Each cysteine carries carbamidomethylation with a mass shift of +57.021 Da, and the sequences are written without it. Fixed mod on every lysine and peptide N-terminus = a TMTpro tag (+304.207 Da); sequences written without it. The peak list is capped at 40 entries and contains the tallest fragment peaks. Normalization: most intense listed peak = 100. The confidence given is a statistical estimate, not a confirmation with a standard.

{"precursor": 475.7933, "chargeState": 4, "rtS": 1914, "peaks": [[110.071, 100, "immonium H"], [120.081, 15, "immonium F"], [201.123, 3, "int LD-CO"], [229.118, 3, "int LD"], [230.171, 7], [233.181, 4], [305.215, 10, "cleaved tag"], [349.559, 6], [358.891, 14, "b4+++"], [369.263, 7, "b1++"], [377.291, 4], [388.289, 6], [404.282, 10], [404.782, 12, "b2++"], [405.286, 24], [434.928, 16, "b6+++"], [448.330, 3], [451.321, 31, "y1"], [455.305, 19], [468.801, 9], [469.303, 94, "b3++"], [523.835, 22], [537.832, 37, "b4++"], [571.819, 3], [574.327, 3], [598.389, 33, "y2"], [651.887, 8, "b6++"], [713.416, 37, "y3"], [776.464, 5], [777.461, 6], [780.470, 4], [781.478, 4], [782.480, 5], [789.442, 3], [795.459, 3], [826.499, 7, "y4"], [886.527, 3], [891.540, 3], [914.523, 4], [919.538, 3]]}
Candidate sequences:
#1 KAEHLDFK	almost certain
Elemental formula: C69[13C]21H145N15[15N]6O22 | Error: +2.2 ppm | Bond coverage: 7 of 7 | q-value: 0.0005 | Protein match: E3 SUMO-protein ligase RanBP2 (RANBP2, P49792) | Protein positions: 3178-3185 | Measured neutral mass: 1899.144 Da | Order not fixed by the main ion series: none

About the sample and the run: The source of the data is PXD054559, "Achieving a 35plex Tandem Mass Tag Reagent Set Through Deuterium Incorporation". The biological material was derived from Homo sapiens. Recorded for this sample: material: cells. The digestion used trypsin. Fragmentation = HCD.